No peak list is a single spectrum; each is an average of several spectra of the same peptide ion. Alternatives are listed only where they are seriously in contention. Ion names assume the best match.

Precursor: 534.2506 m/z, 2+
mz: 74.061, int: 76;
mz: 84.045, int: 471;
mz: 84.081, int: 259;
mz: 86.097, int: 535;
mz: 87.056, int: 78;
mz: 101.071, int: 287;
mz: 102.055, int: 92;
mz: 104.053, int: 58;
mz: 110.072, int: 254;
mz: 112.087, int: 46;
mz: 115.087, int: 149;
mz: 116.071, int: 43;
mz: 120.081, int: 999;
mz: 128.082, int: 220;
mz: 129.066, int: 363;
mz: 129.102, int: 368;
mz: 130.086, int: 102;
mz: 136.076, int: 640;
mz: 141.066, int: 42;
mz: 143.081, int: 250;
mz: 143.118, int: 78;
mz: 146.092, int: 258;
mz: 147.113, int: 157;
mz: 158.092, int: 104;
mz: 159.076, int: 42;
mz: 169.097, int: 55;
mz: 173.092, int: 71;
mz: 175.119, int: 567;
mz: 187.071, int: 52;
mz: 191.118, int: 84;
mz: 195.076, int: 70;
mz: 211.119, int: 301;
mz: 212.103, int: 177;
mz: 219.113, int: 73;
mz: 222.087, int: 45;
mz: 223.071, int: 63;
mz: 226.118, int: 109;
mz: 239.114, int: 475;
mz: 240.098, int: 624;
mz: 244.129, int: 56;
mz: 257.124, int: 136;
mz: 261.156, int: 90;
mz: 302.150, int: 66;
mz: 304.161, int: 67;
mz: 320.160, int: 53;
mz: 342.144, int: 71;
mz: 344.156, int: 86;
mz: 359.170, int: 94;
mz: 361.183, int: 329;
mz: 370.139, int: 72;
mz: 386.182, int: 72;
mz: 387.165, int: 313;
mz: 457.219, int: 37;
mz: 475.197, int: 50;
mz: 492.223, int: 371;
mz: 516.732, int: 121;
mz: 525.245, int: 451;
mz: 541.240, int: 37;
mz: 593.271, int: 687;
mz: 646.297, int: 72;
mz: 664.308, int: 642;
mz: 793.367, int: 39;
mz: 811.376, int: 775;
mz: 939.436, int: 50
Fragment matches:
y1 +R: 175.119
y2 +E: 304.161
y3 +G: 361.183
y4 +M: 492.223
y5 +T: 593.271
y6 +A: 664.308
y7 +F: 811.376
y8 +Q: 939.436
b2 +QQ: 257.124
y1-17: 158.092
y3-17: 344.156
y4-17: 475.197
y6-18: 646.297
y7-18: 793.367
b2-18: 239.114
b2-17: 240.098
b3-18: 386.182
b3-17: 387.165
b4-18: 457.219
a1: 101.071
p-18^2: 525.245
internal GE-28: 159.076
internal AT: 173.092
internal GE: 187.071
internal FA-28: 191.118
internal FA: 219.113
internal FAT-18: 302.150
internal FAT: 320.160
imm T: 74.061
imm E-18: 84.045
imm E: 102.055
imm M: 104.053
imm R-17: 112.087
imm F: 120.081
Ranked matches:
1. QQFATMGER, very high
Modified residues: none
Molecular formula: C44H70N14O15S
Calculated monoisotopic mass: 1066.4866 Da
Intensity explained: 62%
Bonds covered: 8 of 8
Protein: Siroheme synthase (cysG, P0AEA8)
Taxon: Escherichia coli
Order not shown by the fragments: none

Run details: Species: Escherichia coli. These are HCD spectra.